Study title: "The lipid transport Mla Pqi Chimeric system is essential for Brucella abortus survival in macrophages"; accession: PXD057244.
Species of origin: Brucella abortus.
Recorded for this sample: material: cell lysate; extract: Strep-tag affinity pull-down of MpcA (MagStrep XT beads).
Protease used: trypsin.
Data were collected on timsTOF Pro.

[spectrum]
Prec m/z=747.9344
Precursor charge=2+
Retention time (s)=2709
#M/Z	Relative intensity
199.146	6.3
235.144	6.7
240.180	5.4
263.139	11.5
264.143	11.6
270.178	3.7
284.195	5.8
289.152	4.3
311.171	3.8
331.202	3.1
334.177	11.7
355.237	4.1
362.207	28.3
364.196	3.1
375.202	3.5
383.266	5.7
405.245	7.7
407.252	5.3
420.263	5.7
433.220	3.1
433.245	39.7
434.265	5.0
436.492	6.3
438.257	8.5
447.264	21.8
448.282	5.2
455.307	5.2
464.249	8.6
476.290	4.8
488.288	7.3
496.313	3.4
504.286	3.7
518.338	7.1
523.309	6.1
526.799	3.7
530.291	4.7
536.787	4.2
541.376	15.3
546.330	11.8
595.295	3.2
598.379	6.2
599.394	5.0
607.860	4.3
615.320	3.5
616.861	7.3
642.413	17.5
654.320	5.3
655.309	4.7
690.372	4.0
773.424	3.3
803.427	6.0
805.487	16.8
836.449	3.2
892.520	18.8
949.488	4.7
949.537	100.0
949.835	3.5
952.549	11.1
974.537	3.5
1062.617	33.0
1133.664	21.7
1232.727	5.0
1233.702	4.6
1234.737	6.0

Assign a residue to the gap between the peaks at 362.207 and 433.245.
Difference 71.038, in line with alanine (A) (residue mass 71.037).

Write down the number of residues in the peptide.
It contains 14 residues.

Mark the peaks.
541.38	y5
642.41	y6 +T
805.49	y7 +Y
892.52	y8 +S
949.54	y9 +G
1062.62	y10 +L
1133.66	y11 +A
1232.73	y12 +V
616.86	y12(2+)
263.14	b2 +YV
362.21	b3 +V
433.25	b4 +A
546.33	b5 +L
690.37	b7 +GS
523.31	y10-17(2+)
607.86	y12-18(2+)
235.14	a2
518.34	a5
199.15	int VV
284.20	int VAL
383.27	int VVAL

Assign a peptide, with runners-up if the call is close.
- YVVALGSYTPALIK, high, 99%

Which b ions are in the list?
b2, b3, b4, b5 and b7.

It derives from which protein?
D-amino acid dehydrogenase (dadA, Q579E2), residues 249 to 262.

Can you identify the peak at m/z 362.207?
The ion b3 accounts for m/z 362.207: the first 3 residues (YVV), charge 1+.

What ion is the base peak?
The ion y9 gives the peak at m/z 949.537; it corresponds to the last 9 residues (GSYTPALIK), charge 1+.